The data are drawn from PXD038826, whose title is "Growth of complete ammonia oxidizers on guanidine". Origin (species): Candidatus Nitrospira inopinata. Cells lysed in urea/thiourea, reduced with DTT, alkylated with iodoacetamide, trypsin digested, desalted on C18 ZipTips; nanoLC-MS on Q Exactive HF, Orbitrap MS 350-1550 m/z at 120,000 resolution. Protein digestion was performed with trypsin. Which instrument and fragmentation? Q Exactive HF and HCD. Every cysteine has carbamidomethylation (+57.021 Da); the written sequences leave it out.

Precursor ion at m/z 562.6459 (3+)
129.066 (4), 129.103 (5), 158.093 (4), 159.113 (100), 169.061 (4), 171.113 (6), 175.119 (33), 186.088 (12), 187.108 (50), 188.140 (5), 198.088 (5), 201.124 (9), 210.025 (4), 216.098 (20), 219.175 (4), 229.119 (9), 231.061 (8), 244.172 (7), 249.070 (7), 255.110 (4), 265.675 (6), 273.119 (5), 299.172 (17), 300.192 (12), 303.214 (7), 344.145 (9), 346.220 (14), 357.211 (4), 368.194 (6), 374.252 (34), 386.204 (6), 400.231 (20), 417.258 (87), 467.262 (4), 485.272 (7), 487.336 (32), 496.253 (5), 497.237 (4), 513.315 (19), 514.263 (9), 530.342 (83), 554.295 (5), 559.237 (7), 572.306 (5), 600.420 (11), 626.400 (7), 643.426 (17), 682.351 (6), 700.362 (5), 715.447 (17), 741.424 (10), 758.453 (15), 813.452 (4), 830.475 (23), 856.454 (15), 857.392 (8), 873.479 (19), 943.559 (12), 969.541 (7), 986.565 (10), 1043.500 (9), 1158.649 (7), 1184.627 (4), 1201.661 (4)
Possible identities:
1. SVLGQSQLDDLLAK[Carbamyl]R 0.90
Modifications: carbamylation on K14
Backbone bonds with an ion: 13 of 14
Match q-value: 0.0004
Protein: Protein QmcA (NITINOP_1306, A0A0S4KSJ5)
Location: 123-137
Organism: Candidatus Nitrospira
Order not fixed by the main ion series: S1-V2
Fragment assignments: {"159.113": "a2", "417.258": "y3", "530.342": "y4", "187.108": "b2", "175.119": "y1", "400.231": "y3-NH3", "216.098": "int(QS)", "513.315": "y4-NH3", "873.479": "y7", "299.172": "int(LGQ)", "643.426": "y5", "758.453": "y6", "856.454": "y7-NH3", "346.220": "y2", "300.192": "b3", "186.088": "int(GQ)", "741.424": "y6-NH3", "986.565": "y8", "229.119": "int(LD)", "201.124": "int(LD-CO)", "1043.500": "b10", "344.145": "int(LDD)", "231.061": "int(DD)", "485.272": "b5", "969.541": "y8-NH3", "626.400": "y5-NH3", "171.113": "int(LG)", "386.204": "int(LGQS)", "265.675": "y4++", "682.351": "b7-H2O", "198.088": "int(QS-H2O)", "554.295": "b6-H2O", "700.362": "b7", "273.119": "int(GQS)", "572.306": "b6", "158.093": "y1-NH3", "813.452": "b8", "255.110": "int(GQS-H2O)", "1184.627": "y10-NH3", "357.211": "b4", "1201.661": "y10", "467.262": "b5-H2O"}